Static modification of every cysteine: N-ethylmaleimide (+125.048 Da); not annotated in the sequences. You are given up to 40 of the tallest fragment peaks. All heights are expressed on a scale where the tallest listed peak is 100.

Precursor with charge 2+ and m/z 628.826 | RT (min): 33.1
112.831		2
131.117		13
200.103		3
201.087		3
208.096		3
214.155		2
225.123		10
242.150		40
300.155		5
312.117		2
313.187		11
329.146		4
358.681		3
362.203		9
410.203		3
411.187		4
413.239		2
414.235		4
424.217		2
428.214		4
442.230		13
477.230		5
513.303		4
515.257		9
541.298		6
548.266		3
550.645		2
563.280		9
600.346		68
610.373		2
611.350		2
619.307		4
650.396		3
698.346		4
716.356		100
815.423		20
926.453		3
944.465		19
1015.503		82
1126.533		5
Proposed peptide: LQAEVPAADGSAK (confidence 0.99)
Modifications: none; Calculated mass: 1255.6408 Da; Cleavages seen: 8 of 12; Observed mass: 1255.637 Da
Explained peaks:
mz,ion
200.103,int(QA)
201.087,int(AE)
214.155,a2+
225.123,b2-NH3+
242.150,b2+
300.155,int(AEV)
313.187,b3+
329.146,int(QAE)
358.681,y8++
362.203,y4+
414.235,a4+
424.217,b4-H2O+
428.214,int(QAEV)
442.230,b4+
477.230,y5+
513.303,a5+
541.298,b5+
548.266,y6+
563.280,y12-H2O++
619.307,y7+
698.346,y8-H2O+
716.356,y8+
815.423,y9+
926.453,y10-H2O+
944.465,y10+
1015.503,y11+
1126.533,y12-NH3+

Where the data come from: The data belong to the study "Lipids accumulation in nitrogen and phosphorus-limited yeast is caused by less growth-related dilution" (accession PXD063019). The study covers Yarrowia lipolytica and Rhodotorula toruloides. Sample conditions: strain: IFO0880; material: cells; method: label-free data-dependent acquisition, Orbitrap Fusion Lumos. Proteins were subjected to digestion with trypsin. Peptide fragmentation: HCD.